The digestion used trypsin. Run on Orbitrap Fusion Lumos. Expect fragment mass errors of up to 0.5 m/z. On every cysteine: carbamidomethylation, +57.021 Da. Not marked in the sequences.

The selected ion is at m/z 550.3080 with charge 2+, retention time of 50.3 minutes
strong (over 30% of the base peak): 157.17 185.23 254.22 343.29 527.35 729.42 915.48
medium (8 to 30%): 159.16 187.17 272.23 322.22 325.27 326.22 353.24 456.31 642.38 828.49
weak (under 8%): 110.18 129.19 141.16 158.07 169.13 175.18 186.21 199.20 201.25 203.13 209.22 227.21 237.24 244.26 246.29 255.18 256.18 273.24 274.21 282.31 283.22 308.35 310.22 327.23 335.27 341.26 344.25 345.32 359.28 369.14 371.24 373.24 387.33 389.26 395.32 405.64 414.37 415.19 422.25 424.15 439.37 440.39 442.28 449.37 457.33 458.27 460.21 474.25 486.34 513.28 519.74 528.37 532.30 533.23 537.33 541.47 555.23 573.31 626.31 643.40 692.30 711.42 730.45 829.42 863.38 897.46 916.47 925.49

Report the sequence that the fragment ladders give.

Neutral precursor mass: 1098.601 Da, from m/z 550.3080 at charge 2+.

Starting from water plus a proton (19.018), the y series reads from the C-terminus:
y1 175.18: +156.16 = R
y3 343.29: +168.11 = tentatively A + P, order unknown
y4 456.31: +113.02 = L/I
y5 527.35: +71.04 = A
y6 642.38: +115.03 = D
y7 729.42: +87.04 = S
y8 828.49: +99.07 = V
y9 915.48: +86.99 = S
Subtracting the last y ion from MH+: 184.13 = tentatively A + L/I, or P + S, order unknown

b ladder as read from the N-terminus, with a proton (1.007) as the base:
b2 185.23: +184.22 = tentatively A + L/I, or P + S, order unknown
b3 272.23: +87.00 = S
b4 371.24: +99.01 = V
b5 458.27: +87.03 = S
b6 573.31: +115.04 = D

Partial sequence: <gap 184.22>SVSDAL<gap 168.11>R. Read L as L or I.

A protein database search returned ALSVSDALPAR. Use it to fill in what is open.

The gap of 184.22 is AL, calculated 184.121.
The gap of 168.11 is PA, calculated 168.090.
Whole peptide: calculated 1098.603 Da, measured 1098.601.

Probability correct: 0.99
Matched peaks:
175.18,y1
343.29,y3
456.31,y4
527.35,y5
642.38,y6
729.42,y7
828.49,y8
915.48,y9
185.23,b2
272.23,b3
371.24,b4
458.27,b5
573.31,b6
325.27,y3-H2O
326.22,y3-NH3
711.42,y7-H2O
897.46,y9-H2O
254.22,b3-H2O
353.24,b4-H2O
440.39,b5-H2O
555.23,b6-H2O
157.17,a2
457.33,y4 isotope
528.37,y5 isotope
643.40,y6 isotope
730.45,y7 isotope
829.42,y8 isotope
916.47,y9 isotope